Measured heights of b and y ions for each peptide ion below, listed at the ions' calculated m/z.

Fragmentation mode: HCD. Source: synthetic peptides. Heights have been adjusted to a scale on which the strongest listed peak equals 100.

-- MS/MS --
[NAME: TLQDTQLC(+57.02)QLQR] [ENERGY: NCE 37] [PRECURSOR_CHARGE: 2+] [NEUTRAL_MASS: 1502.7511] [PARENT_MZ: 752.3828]
Product m/z    Intensity      Annotation
175.119        55             y1
215.139        38             b2
303.178        33             y2
343.198        11             b3
416.262        31             y3
458.225        9              b4
544.320        31             y4
704.351        100            y5
800.415        3              b7
817.435        86             y6
945.493        55             y7
1046.541       74             y8
1161.568       79             y9
1289.627       36             y10

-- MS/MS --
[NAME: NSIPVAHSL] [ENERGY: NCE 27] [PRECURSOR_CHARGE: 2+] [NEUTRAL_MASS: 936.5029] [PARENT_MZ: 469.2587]
Product m/z    Intensity      Annotation
110.071        1              immonium H
132.102        1              y1
202.082        23             b2
219.134        1              y2
312.179        16             y6²⁺
315.166        27             b3
356.193        11             y3
368.721        2              y7²⁺
427.230        9              y4
526.298        3              y5
623.351        100            y6
736.435        8              y7
823.467        1              y8

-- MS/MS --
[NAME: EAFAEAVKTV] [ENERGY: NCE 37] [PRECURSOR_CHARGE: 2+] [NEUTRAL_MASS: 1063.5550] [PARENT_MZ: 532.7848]
Product m/z    Intensity      Annotation
118.086        8              y1
201.087        100            b2
219.134        20             y2
347.229        67             y3
348.155        31             b3
419.193        24             b4
446.297        12             y4
468.263        1              y9²⁺
474.245        1              b9²⁺
517.334        16             y5
548.235        2              b5
619.272        2              b6
646.377        14             y6
717.414        14             y7
864.483        3              y8
947.483        1              b9

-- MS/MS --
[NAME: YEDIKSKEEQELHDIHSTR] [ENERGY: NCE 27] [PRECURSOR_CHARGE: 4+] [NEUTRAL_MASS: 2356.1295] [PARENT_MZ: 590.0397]
Product m/z    Intensity      Annotation
250.632        19             y4²⁺
293.113        23             b2
307.174        48             y5²⁺
363.199        11             y3
364.688        6              y6²⁺
408.140        12             b3
433.217        6              y7²⁺
489.759        12             y8²⁺
498.244        2              b12³⁺
500.258        15             y4
521.224        2              b4
541.269        3              y13³⁺
554.281        5              y9²⁺
561.769        2              b9²⁺
570.280        13             y14³⁺
582.272        20             b14³⁺
612.978        24             y15³⁺
618.310        5              y10²⁺
619.967        2              b15³⁺
650.673        25             y16³⁺
665.653        4              b16³⁺
682.831        6              y11²⁺
689.015        100            y17³⁺
690.320        6              b11²⁺
728.369        7              y6
732.029        30             y18³⁺
736.351        2              b6
747.353        9              y12²⁺
811.400        4              y13²⁺
815.391        2              b13²⁺
854.916        7              y14²⁺
865.427        4              y7
872.905        36             b14²⁺
918.964        3              y15²⁺
929.447        5              b15²⁺

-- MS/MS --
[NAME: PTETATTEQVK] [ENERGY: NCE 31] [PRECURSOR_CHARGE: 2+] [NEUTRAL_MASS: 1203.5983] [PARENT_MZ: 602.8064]
Product m/z    Intensity      Annotation
147.113        18             y1
199.108        76             b2
246.181        16             y2
328.150        29             b3
353.193        1              y6²⁺
374.240        19             y3
429.198        19             b4
439.235        1              y8²⁺
500.235        10             b5
503.282        16             y4
503.756        1              y9²⁺
554.280        1              y10²⁺
601.283        6              b6
604.330        29             y5
702.330        2              b7
705.378        63             y6
776.415        57             y7
831.373        4              b8
877.463        89             y8
959.432        6              b9
1006.505       100            y9
1058.500       1              b10
1107.553       80             y10

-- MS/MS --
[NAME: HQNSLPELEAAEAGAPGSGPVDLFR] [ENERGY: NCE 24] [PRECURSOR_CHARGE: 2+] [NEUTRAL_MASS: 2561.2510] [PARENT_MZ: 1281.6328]
Product m/z    Intensity      Annotation
175.119        15             y1
266.125        37             b2
322.187        5              y2
380.168        12             b3
435.271        45             y3
467.200        14             b4
550.298        7              y4
580.284        89             b5
746.420        6              y6
803.441        11             y7
806.379        11             b7
890.473        4              y8
919.463        16             b8
947.495        4              y9
991.995        2              y20²⁺
1044.547       100            y10
1048.506       22             b9
1115.584       8              y11
1119.543       14             b10
1149.074       2              y23²⁺
1172.606       24             y12
1190.580       13             b11
1213.103       15             y24²⁺
1243.643       26             y13
1319.623       20             b12
1372.686       12             y14
1390.660       18             b13
1443.723       10             y15
1447.681       8              b14
1514.760       18             y16
1518.718       50             b15
1643.802       7              y17
1756.886       6              y18
1759.825       3              b18
1816.846       2              b19
1982.982       51             y20

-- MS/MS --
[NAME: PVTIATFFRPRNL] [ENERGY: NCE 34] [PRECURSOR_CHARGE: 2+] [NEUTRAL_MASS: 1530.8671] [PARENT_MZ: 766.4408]
Product m/z    Intensity      Annotation
132.102        2              y1
197.128        78             b2
298.176        100            b3
411.260        16             b4
475.272        3              y7²⁺
482.297        15             b5
499.299        53             y4
525.796        6              y8²⁺
561.314        9              y9²⁺
583.345        7              b6
617.856        9              y10²⁺
643.872        20             b11²⁺
655.400        4              y5
668.380        37             y11²⁺
700.893        27             b12²⁺
717.914        19             y12²⁺
802.468        6              y6
949.537        8              y7
1033.583       63             b9
1050.584       22             y8
1121.621       37             y9
1234.705       13             y10
1335.753       23             y11

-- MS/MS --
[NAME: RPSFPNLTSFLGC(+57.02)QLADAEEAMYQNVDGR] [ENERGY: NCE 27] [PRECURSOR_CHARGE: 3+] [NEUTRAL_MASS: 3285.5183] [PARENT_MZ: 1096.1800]
Product m/z    Intensity      Annotation
175.119        10             y1
232.140        45             y2
254.161        20             b2
347.167        57             y3
406.724        9              b7²⁺
446.236        16             y4
488.262        37             b4
560.279        52             y5
574.298        7              b10²⁺
688.337        49             y6
699.357        10             b6
739.366        14             b13²⁺
803.396        43             b14²⁺
812.441        21             b7
851.401        100            y7
859.938        60             b15²⁺
895.456        41             b16²⁺
913.489        30             b8
952.970        25             b17²⁺
982.441        64             y8
988.488        27             b18²⁺
1000.521       21             b9
1053.010       18             b19²⁺
1053.478       83             y9
1117.531       22             b20²⁺
1147.589       39             b10
1153.050       25             b21²⁺
1182.521       52             y10
1218.570       15             b22²⁺
1260.674       63             b11
1300.101       11             b23²⁺
1311.563       44             y11
1317.695       24             b12
1382.600       30             y12
1497.627       44             y13
1568.665       47             y14
1681.749       16             y15

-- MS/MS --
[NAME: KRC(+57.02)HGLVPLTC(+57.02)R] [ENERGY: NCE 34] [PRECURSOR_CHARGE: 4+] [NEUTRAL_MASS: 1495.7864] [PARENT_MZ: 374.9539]
Product m/z    Intensity      Annotation
175.119        100            y1
218.602        1              y3²⁺
285.203        1              b2
291.650        2              b4²⁺
320.161        6              b5²⁺
323.671        1              y5²⁺
335.150        16             y2
354.539        1              b9³⁺
376.703        40             b6²⁺
426.237        75             b7²⁺
436.197        51             y3
474.763        5              b8²⁺
549.281        9              y4
639.314        2              b5
646.334        3              y5
752.398        3              b6

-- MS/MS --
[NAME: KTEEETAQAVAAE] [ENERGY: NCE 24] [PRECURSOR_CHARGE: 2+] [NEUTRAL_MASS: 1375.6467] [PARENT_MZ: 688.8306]
Product m/z    Intensity      Annotation
148.060        87             y1
219.098        90             y2
290.135        51             y3
389.203        9              y4
459.214        21             b8²⁺
494.733        78             b9²⁺
544.267        90             b10²⁺
579.786        100            b11²⁺
615.304        77             b12²⁺
617.278        8              b5
789.362        9              b7
917.421        30             b8
1087.527       85             b10
1158.564       54             b11
1229.601       11             b12

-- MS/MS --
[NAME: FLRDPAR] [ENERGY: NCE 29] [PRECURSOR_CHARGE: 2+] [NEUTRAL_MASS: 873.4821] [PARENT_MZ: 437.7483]
Product m/z    Intensity      Annotation
175.119        27             y1
246.156        1              y2
261.160        4              b2
266.648        1              b4²⁺
307.672        2              y5²⁺
315.174        1              b5²⁺
343.209        100            y3
364.214        1              y6²⁺
417.261        5              b3
458.236        4              y4
532.288        84             b4
629.341        2              b5
700.378        11             b6

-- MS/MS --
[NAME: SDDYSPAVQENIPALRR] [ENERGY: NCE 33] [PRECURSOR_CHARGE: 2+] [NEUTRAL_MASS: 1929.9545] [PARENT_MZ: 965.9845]
Product m/z    Intensity      Annotation
175.119        41             y1
203.066        11             b2
318.093        38             b3
481.157        9              b4
548.815        6              y9²⁺
568.189        7              b5
598.349        5              y10²⁺
612.394        17             y5
682.394        41             y12²⁺
725.910        15             y13²⁺
807.442        100            y14²⁺
835.347        6              b8
839.521        8              y7
864.955        58             y15²⁺
922.469        12             y16²⁺
1096.622       7              y9
1363.781       9              y12

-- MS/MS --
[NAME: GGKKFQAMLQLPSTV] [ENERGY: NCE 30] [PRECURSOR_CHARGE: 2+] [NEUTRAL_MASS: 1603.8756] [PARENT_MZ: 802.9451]
Product m/z    Intensity      Annotation
219.134        19             y2
243.145        2              b3
306.166        7              y3
371.240        4              b4
403.219        100            y4
481.268        3              b9²⁺
516.303        23             y5
518.309        4              b5
545.297        10             b10²⁺
601.839        13             b11²⁺
644.361        3              y6
646.367        10             b6
650.366        3              b12²⁺
693.882        4              b13²⁺
717.404        8              b7
744.406        5              b14²⁺
757.445        2              y7
848.445        11             b8
961.529        15             b9
1089.587       20             b10
1202.671       67             b11